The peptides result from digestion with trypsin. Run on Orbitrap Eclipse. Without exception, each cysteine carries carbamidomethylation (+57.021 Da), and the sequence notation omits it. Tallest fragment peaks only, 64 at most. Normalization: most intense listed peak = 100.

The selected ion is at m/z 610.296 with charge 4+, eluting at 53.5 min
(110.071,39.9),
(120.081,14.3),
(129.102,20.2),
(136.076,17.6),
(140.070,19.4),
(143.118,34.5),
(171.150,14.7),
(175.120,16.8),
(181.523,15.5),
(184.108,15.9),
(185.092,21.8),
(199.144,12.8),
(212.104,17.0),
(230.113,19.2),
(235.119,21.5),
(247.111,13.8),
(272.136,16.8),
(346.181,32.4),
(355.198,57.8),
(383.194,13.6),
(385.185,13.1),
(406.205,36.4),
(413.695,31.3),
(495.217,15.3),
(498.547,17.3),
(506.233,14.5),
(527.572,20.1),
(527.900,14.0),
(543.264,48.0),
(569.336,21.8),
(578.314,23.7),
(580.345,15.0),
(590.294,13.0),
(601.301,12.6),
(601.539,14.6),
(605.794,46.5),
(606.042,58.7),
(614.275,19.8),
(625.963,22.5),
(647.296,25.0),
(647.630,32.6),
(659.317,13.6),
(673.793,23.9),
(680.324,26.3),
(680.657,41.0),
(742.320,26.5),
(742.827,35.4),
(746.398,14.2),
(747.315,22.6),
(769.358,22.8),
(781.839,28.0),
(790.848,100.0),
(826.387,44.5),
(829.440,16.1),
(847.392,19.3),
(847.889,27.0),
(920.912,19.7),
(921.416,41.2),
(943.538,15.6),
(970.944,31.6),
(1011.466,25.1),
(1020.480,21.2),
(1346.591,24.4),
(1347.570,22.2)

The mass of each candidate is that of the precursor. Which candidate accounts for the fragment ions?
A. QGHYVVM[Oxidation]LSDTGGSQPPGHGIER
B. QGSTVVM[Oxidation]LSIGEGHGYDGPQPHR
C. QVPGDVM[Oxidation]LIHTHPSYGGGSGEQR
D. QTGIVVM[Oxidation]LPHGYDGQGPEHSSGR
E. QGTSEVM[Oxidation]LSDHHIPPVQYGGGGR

QTGIVVM[Oxidation]LPHGYDGQGPEHSSGR, choice D. Looking at matched b and y ions, we get 2 for A, 2 for B, 1 for C, 22 for D and 2 for E.

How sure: 0.99
Fragment assignments: 175.120: y1 | 406.205: y4 | 543.264: y5 | 272.136: y5^2 | 769.358: y7 | 385.185: y7^2 | 826.387: y8 | 413.695: y8^2 | 1011.466: y10 | 506.233: y10^2 | 1346.591: y13 | 673.793: y13^2 | 742.320: y14^2 | 495.217: y14^3 | 790.848: y15^2 | 527.572: y15^3 | 847.392: y16^2 | 920.912: y17^2 | 614.275: y17^3 | 647.296: y18^3 | 680.324: y19^3 | 230.113: b2 | 781.839: y15-H2O^2 | 212.104: b2-H2O | 383.194: b4-NH3 | 580.345: b6-H2O | 605.794: precursor-H2O^4 | 606.042: precursor-NH3^4 | 171.150: VV-CO internal | 199.144: VV internal | 235.119: PH internal | 247.111: VM[Oxidation] internal | 346.181: VVM[Oxidation] internal | 110.071: immonium H | 136.076: immonium Y | 647.630: y18^3 M+1 | 680.657: y19^3 M+1 | 742.827: y14^2 M+1 | 847.889: y16^2 M+1 | 921.416: y17^2 M+1